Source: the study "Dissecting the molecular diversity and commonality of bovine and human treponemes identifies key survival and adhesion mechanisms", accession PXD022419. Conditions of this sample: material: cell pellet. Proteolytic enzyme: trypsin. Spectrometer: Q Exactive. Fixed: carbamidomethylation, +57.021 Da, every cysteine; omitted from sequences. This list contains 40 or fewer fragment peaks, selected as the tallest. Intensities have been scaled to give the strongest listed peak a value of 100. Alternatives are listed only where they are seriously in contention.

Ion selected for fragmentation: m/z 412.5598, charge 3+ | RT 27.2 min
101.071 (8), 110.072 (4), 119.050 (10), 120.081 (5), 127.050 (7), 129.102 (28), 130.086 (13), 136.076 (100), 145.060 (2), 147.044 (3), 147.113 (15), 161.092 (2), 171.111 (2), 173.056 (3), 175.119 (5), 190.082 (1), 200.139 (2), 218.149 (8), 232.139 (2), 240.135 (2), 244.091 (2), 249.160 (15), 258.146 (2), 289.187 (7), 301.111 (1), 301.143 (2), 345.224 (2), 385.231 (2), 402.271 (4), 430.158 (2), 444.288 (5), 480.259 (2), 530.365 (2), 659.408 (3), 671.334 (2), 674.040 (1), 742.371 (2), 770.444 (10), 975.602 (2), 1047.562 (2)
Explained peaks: 147.113: y(1)+, 218.149: y(2)+, 289.187: y(3)+, 402.271: y(4)+, 530.365: y(5)+, 659.408: y(6)+, 480.259: y(9)++, 129.102: y(1)-H2O+, 130.086: y(1)-NH3+, 200.139: y(2)-H2O+, 770.444: y(7)-NH3+, 385.231: y(7)-H2O++, 249.160: a(2)+, 145.060: internal-GD-CO, 171.111: internal-LG, 173.056: internal-GD, 240.135: internal-EK-H2O, 244.091: internal-DQ, 258.146: internal-EK, 430.158: internal-GDQE, 101.071: imm(Q), 136.076: imm(Y)
Rank 1: YLGDQEKIAAK (confidence 99%)
Monoisotopic mass: 1234.6558 Da
Bonds covered: 7 of 10
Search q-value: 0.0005
Protein match: 2,3-bisphosphoglycerate-dependent phosphoglycerate mutase (gpmA, A0A0B7GTS8)
Measured neutral mass: 1234.658 Da
Order not shown by the fragments: Y1-L2, G3-Q5